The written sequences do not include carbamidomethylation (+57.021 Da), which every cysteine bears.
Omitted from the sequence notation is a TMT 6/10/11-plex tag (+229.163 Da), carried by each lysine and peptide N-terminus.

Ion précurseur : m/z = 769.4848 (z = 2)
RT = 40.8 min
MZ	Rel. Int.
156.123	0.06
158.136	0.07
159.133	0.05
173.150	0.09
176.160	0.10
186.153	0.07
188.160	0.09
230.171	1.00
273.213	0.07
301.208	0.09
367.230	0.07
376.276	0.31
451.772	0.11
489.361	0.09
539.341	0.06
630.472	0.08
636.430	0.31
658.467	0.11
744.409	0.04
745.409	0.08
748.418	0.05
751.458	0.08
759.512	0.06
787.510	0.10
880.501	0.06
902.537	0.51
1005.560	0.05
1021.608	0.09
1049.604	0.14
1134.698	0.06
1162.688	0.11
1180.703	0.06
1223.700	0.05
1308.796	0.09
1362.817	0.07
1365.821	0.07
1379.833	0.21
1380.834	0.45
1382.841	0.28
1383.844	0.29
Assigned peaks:
| m/z | ion |
|---|---|
| 376.276 | y1 +K |
| 489.361 | y2 +L |
| 636.430 | y3 +F |
| 751.458 | y4 +D |
| 880.501 | y5 +E |
| 301.208 | b1 +A |
| 658.467 | b2 +K |
| 787.510 | b3 +E |
| 902.537 | b4 +D |
| 451.772 | b4^2 |
| 1049.604 | b5 +F |
| 1162.688 | b6 +L |
| 367.230 | y4-H2O^2 |
| 273.213 | a1 |
| 630.472 | a2 |
| 759.512 | a3 |
| 1021.608 | a5 |
| 1134.698 | a6 |
| 230.171 | intact tag |
Top candidate: AKEDFLK
Probability: 99%
Could also be: -
Modifications: only the fixed ones
Elemental formula: C63[13C]12H123N12[15N]3O18
Precursor error: +4.3 ppm
Intensity explained: 59%
Backbone bonds with an ion: 6 of 6
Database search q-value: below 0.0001
Protein match: cAMP-dependent protein kinase catalytic subunit alpha (Prkaca, P05132)
Protein's organism: Mus musculus
Order not shown by the fragments: none

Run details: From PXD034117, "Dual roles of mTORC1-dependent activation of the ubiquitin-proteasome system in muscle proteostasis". The sample was taken from Mus musculus. Conditions of this sample: material: skeletal muscle. The protease here was trypsin. The instrument in this experiment was Q Exactive HF.